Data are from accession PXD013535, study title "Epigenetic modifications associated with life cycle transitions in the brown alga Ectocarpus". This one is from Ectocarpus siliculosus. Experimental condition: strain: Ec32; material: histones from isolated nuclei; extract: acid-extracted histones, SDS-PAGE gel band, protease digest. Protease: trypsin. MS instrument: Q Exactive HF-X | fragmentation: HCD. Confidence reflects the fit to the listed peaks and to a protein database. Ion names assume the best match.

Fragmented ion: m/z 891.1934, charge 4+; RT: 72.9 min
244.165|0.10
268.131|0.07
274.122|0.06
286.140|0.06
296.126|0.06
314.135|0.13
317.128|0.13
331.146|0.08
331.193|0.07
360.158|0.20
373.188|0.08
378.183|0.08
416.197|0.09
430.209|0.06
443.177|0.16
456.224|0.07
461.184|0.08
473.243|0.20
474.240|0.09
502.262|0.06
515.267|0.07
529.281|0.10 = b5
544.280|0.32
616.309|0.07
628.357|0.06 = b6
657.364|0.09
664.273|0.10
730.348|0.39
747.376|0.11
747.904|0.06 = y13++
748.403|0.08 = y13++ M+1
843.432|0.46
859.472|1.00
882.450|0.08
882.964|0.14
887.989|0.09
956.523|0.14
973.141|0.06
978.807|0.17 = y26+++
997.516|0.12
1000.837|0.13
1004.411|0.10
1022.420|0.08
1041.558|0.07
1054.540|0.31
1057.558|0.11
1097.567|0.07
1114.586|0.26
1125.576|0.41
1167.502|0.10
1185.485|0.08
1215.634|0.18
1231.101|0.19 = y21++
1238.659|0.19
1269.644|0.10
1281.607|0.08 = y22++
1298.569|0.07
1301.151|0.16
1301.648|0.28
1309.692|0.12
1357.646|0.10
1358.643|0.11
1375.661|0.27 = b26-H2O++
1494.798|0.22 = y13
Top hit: VVIC[Carbamidomethyl]GVPGAFTPTC[Propionamide]DDNHLPSFIANADKFKEK (35%)
Precursor neutral mass: 3560.744 Da